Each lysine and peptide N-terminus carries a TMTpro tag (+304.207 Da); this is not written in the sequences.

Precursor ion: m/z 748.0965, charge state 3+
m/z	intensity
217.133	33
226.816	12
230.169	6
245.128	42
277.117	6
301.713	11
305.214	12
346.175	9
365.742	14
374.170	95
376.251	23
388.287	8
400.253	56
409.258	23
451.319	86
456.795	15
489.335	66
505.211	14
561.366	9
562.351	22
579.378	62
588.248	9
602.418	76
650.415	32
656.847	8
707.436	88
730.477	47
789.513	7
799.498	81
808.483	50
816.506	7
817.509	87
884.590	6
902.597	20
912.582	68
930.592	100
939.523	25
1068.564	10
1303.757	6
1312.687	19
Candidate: ALLQSLPFEMTGAQK (confidence 0.99)
Modified residues: only the fixed ones; Error: -0.5 ppm; Explained intensity: 87%; Cleavages seen: 13 of 14; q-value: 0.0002; Protein: ATP-dependent DNA helicase RecG (recG, Q6MKR1); Species: Bdellovibrio bacteriovorus
Matched peaks: 217.133 = int PF-CO, 245.128 = int PF, 277.117 = int FE, 305.214 = cleaved tag, 374.170 = int PFE, 376.251 = b1, 451.319 = y1, 489.335 = b2, 505.211 = int PFEM, 561.366 = y2-H2O, 562.351 = y2-NH3, 579.378 = y2, 602.418 = b3, 650.415 = y3, 656.847 = y9++, 707.436 = y4, 730.477 = b4, 789.513 = a5, 799.498 = b5-H2O, 808.483 = y5, 817.509 = b5, 902.597 = a6, 912.582 = b6-H2O, 930.592 = b6, 939.523 = y6, 1068.564 = y7, 1303.757 = b9, 1312.687 = y9

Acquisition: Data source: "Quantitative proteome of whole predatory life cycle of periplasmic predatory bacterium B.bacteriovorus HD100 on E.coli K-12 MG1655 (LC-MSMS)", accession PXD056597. The sample under study is from Bdellovibrio bacteriovorus HD100. Conditions of this sample: strain: HD100 and K-12 MG1655; material: cell pellet; genotype: wild type; medium: Ca/HEPES buffer. The sample was digested using trypsin. Data acquired on Orbitrap Fusion Lumos.